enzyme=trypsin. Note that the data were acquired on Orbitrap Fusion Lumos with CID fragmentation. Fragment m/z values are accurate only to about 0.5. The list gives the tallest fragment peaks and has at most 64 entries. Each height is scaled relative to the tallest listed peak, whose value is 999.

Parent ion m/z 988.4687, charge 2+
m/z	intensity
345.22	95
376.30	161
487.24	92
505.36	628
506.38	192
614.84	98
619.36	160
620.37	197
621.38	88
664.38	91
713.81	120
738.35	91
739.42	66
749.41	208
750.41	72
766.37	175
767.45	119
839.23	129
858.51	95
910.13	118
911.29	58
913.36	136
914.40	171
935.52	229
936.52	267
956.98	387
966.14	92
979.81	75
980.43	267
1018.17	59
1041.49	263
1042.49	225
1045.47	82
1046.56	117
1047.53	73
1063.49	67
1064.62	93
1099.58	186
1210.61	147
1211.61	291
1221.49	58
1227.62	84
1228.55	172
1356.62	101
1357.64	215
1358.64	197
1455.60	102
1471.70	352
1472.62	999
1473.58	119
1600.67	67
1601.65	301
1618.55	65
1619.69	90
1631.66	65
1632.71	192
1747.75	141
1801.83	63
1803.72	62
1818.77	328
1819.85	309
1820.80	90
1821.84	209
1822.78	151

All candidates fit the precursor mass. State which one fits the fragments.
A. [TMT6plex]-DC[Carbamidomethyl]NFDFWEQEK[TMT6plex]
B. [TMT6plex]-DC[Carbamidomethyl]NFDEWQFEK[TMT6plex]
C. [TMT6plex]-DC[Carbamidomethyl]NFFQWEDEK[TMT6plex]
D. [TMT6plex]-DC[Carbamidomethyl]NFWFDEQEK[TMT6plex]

[TMT6plex]-DC[Carbamidomethyl]NFFQWEDEK[TMT6plex] (C). Matches among the b and y ions: 10 for A, 11 for B, 18 for C and 11 for D.

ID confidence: almost certain
Assigned peaks: 376.30 is y1, 505.36 is y2, 620.37 is y3, 749.41 is y4, 935.52 is y5, 1063.49 is y6, 1210.61 is y7, 1357.64 is y8, 1471.70 is y9, 1631.66 is y10, 345.22 is b1, 619.36 is b3, 766.37 is b4, 913.36 is b5, 1041.49 is b6, 1227.62 is b7, 1356.62 is b8, 1600.67 is b10, 1045.47 is y6-H2O, 1046.56 is y6-NH3, 487.24 is b2-H2O, 738.35 is a4, 980.43 is precursor-NH3++, 506.38 is y2 iso1, 621.38 is y3 iso1, 750.41 is y4 iso1, 1047.53 is y6-NH3 iso1, 1358.64 is y8 iso1